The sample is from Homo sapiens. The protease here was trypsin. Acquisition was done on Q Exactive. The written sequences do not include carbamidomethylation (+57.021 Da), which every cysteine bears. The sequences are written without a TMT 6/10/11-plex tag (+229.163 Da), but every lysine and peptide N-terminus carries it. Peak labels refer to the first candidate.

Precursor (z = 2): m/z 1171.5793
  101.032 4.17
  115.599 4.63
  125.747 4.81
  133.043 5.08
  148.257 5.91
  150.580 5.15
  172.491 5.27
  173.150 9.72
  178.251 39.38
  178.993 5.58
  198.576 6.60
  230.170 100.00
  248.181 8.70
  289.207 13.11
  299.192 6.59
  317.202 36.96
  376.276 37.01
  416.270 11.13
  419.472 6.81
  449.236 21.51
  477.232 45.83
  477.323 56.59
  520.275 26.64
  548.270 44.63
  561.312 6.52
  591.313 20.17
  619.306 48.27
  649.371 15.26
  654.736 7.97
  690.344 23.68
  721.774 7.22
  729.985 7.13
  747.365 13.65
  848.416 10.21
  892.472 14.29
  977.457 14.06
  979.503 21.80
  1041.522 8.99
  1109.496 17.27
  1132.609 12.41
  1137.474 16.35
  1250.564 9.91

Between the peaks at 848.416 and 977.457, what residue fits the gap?
Delta = 129.041; match: glutamate (E) (residue mass 129.043).

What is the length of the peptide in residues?
It contains 18 residues.

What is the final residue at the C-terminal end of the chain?
Residue: lysine (K).

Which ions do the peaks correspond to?
376.276 -> y1 +K, 477.323 -> y2 +T, 649.371 -> y4 +GN[+0.9840], 892.472 -> y6 +GW, 979.503 -> y7 +S, 317.202 -> b1 +S, 477.232 -> b2 +C, 548.270 -> b3 +A, 619.306 -> b4 +A, 690.344 -> b5 +A, 747.365 -> b6 +G, 848.416 -> b7 +T, 977.457 -> b8 +E, 1250.564 -> b10 +CL, 289.207 -> a1, 449.236 -> a2, 520.275 -> a3, 591.313 -> a4, 133.043 -> imm(C(cam)), 230.170 -> whole tag

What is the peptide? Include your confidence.
SCAAAGTECLISGWGN[+0.9840]TK
Estimated probability: 98%